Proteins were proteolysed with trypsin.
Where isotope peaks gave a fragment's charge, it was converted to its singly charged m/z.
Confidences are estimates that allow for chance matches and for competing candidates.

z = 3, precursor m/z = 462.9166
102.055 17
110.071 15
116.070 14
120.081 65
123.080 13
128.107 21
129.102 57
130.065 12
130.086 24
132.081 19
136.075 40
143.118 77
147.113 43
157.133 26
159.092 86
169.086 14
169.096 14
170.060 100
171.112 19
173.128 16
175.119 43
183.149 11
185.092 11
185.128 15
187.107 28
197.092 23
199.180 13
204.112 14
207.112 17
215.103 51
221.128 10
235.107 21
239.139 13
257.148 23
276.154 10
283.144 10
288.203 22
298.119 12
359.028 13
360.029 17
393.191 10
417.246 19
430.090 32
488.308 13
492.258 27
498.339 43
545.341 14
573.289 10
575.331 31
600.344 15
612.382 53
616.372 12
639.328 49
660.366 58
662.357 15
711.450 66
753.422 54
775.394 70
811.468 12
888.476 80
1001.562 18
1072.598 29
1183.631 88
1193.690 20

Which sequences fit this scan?
  WQAIIDDKELR: 99%

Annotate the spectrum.
immonium E 102.055, immonium W 159.092, y1 175.119, y2 288.203, b2-NH3 298.119, y3 417.246, y4 545.341, y5 660.366, y6 775.394, y7 888.476, y8 1001.562, y9 1072.598, y10-NH3 1183.631

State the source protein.
CHD3-type chromatin-remodeling factor PICKLE (LOC104222182, A0A1U7WBS2, Nicotiana sylvestris), residues 1100 to 1110; it is shared, with other genes numbering 2.

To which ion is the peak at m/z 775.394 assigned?
Ion: y6. m/z: 775.394. Corresponds to the last 6 residues (DDKELR), charge 1+.

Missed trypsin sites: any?
Missed after K8; count 1.

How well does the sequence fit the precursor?
The mass error is -1.7 ppm, as the calculated m/z is 462.9174.